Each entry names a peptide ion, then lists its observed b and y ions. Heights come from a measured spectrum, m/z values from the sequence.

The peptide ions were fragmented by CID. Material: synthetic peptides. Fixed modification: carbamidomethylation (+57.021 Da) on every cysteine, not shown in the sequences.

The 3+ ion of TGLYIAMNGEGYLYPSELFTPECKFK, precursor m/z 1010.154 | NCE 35
	435.224=30 <b4>
	548.308=70 <b5>
	585.305=10 <y9^2>
	619.345=50 <b6>
	693.342=20 <y11^2>
	741.869=270 <y12^2>
	750.385=40 <b7>
	808.402=90 <y6>
	823.400=200 <y13^2>
	864.428=40 <b8>
	879.942=110 <y14^2>
	909.450=60 <y7>
	961.474=40 <y15^2>
	989.985=160 <y16^2>
	1050.492=30 <b10>
	1054.506=100 <y17^2>
	1056.518=30 <y8>
	1083.017=410 <y18^2>
	1107.514=30 <b11>
	1140.038=450 <y19^2>
	1169.602=20 <y9>
	1205.558=530 <y20^2>
	1241.077=1000 <y21^2>
	1270.577=40 <b12>
	1297.619=430 <y22^2>
	1298.645=270 <y10>
	1368.140=10 <b24^2>
	1379.151=110 <y23^2>
	1383.661=30 <b13>
	1385.677=10 <y11>
	1441.674=10 <b25^2>
	1482.730=40 <y12>
	1546.725=70 <b14>

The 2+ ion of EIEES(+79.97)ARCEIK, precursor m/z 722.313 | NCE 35
	243.134=40 <b2>
	260.197=740 <y2>
	372.177=100 <b3>
	389.239=130 <y3>
	448.181=30 <b7^2>
	472.207=270 <y7^2>
	501.219=90 <b4>
	528.197=130 <b8^2>
	536.728=320 <y8^2>
	549.270=350 <y4>
	592.718=440 <b9^2>
	601.250=150 <y9^2>
	649.260=70 <b10^2>
	657.792=290 <y10^2>
	668.217=440 <b5>
	705.371=1000 <y5>
	776.408=380 <y6>
	895.356=40 <b7>
	943.407=360 <y7>
	1055.386=30 <b8>
	1072.449=10 <y8>
	1184.429=220 <b9>
	1297.513=300 <b10>
	1314.576=20 <y10>

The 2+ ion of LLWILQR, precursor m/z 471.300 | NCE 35
	175.119=50 <y1>
	227.175=290 <b2>
	303.178=120 <y2>
	358.216=370 <y5^2>
	413.255=160 <b3>
	414.758=80 <y6^2>
	416.262=220 <y3>
	526.339=100 <b4>
	529.346=250 <y4>
	639.423=70 <b5>
	715.425=1000 <y5>
	767.481=50 <b6>
	828.509=30 <y6>

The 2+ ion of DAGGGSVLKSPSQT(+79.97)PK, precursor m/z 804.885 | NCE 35
	244.093=250 <b3>
	301.114=40 <b4>
	358.136=50 <b5>
	425.180=70 <y3>
	436.727=170 <b10^2>
	445.168=170 <b6>
	476.729=30 <y8^2>
	485.254=40 <b11^2>
	528.770=50 <b12^2>
	533.271=90 <y9^2>
	544.236=170 <b7>
	553.238=60 <y4>
	582.805=230 <y10^2>
	592.799=40 <b13^2>
	626.321=90 <y11^2>
	640.270=540 <y5>
	657.320=390 <b8>
	683.342=170 <y13^2>
	711.853=500 <y14^2>
	731.832=370 <b15^2>
	737.323=750 <y6>
	747.372=1000 <y15^2>
	785.415=160 <b9>
	824.355=640 <y7>
	872.447=420 <b10>
	952.450=450 <y8>
	969.500=60 <b11>
	1056.532=30 <b12>
	1065.534=480 <y9>
	1164.602=170 <y10>
	1184.591=100 <b13>
	1251.634=40 <y11>
	1308.656=40 <y12>
	1365.677=70 <y13>
	1462.657=30 <b15>

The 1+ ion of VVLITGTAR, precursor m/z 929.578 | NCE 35
	312.228=1000 <b3>
	347.204=130 <y3>
	404.225=609 <y4>
	425.312=304 <b4>
	505.273=739 <y5>
	526.360=478 <b5>
	583.381=565 <b6>
	618.357=435 <y6>
	684.429=261 <b7>
	731.441=370 <y7>
	755.466=348 <b8>
	830.509=65 <y8>

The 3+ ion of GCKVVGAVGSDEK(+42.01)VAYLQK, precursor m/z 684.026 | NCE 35
	275.171=70 <y2>
	301.160=10 <b6^2>
	346.154=30 <b3>
	386.213=50 <b8^2>
	388.255=320 <y3>
	414.723=20 <b9^2>
	445.223=40 <b4>
	446.269=50 <y7^2>
	458.239=20 <b10^2>
	510.790=90 <y8^2>
	515.753=50 <b11^2>
	544.291=170 <b5>
	551.319=1000 <y4>
	568.303=40 <y9^2>
	580.274=90 <b12^2>
	601.313=80 <b6>
	611.819=70 <y10^2>
	622.356=620 <y5>
	640.330=220 <y11^2>
	665.327=470 <b13^2>
	672.350=530 <b7>
	714.861=180 <b14^2>
	721.424=370 <y6>
	725.383=20 <y13^2>
	750.380=780 <b15^2>
	753.894=140 <y14^2>
	771.418=230 <b8>
	803.428=50 <y15^2>
	828.440=100 <b9>
	831.911=450 <b16^2>
	852.962=70 <y16^2>
	888.453=230 <b17^2>
	891.530=180 <y7>
	915.472=50 <b10>
	917.009=50 <y17^2>
	952.483=860 <b18^2>
	1020.572=70 <y8>
	1030.499=70 <b11>
	1135.599=40 <y9>
	1159.541=20 <b12>
	1222.631=20 <y10>
	1279.653=40 <y11>

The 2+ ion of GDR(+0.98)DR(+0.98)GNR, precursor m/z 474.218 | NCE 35
	175.119=350 <y1>
	289.162=90 <y2>
	301.630=70 <b5^2>
	330.141=260 <b3>
	346.183=1000 <y3>
	388.194=810 <y6^2>
	445.168=740 <b4>
	445.707=210 <y7^2>
	503.268=290 <y4>
	602.253=200 <b5>
	618.295=550 <y5>
	659.274=50 <b6>
	773.317=470 <b7>
	775.381=90 <y6>

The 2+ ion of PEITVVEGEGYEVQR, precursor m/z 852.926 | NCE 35
	303.178=60 <y2>
	340.187=200 <b3>
	402.246=110 <y3>
	441.234=60 <b4>
	531.289=180 <y4>
	540.303=200 <b5>
	632.812=30 <y11^2>
	639.371=220 <b6>
	683.336=10 <y12^2>
	694.352=140 <y5>
	739.878=30 <y13^2>
	751.373=540 <y6>
	768.414=250 <b7>
	804.399=10 <y14^2>
	825.435=130 <b8>
	880.416=170 <y7>
	937.437=890 <y8>
	954.478=230 <b9>
	1011.499=70 <b10>
	1066.480=740 <y9>
	1165.548=1000 <y10>
	1174.563=130 <b11>
	1264.617=160 <y11>
	1303.605=90 <b12>
	1365.664=200 <y12>
	1402.674=80 <b13>
	1478.749=70 <y13>
	1530.732=70 <b14>

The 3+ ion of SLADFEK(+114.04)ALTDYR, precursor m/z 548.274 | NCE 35
	201.123=80 <b2>
	227.108=20 <y3^2>
	272.160=20 <b3>
	277.632=10 <y4^2>
	334.174=20 <y5^2>
	338.182=190 <y2>
	387.187=30 <b4>
	453.209=80 <y3>
	488.740=40 <b8^2>
	490.762=20 <y7^2>
	534.256=20 <b5>
	554.257=60 <y4>
	555.283=30 <y8^2>
	595.806=30 <b10^2>
	628.817=70 <y9^2>
	653.320=40 <b11^2>
	663.298=30 <b6>
	667.341=70 <y5>
	686.331=60 <y10^2>
	721.849=1000 <y11^2>
	738.378=20 <y6>
	905.436=10 <b7>
	976.473=30 <b8>

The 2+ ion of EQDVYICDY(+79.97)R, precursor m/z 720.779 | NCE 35
	258.108=30 <b2>
	373.135=40 <b3>
	403.649=20 <y5^2>
	418.149=100 <y2>
	472.204=70 <b4>
	485.180=30 <y6^2>
	533.176=130 <y3>
	534.715=40 <y7^2>
	592.228=60 <y8^2>
	635.267=180 <b5>
	656.257=220 <y9^2>
	693.206=630 <y4>
	748.351=50 <b6>
	806.290=490 <y5>
	908.382=30 <b7>
	969.354=1000 <y6>
	1023.409=70 <b8>
	1068.422=70 <y7>
	1183.449=70 <y8>
	1266.438=20 <b9>
	1311.508=10 <y9>

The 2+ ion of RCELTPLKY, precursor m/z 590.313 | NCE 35
	182.081=10 <y1>
	310.176=150 <y2>
	311.184=20 <y5^2>
	379.187=10 <b6^2>
	446.182=40 <b3>
	499.776=30 <b8^2>
	520.313=160 <y4>
	559.266=70 <b4>
	621.361=20 <y5>
	660.313=520 <b5>
	734.445=20 <y6>
	870.450=1000 <b7>
	998.545=60 <b8>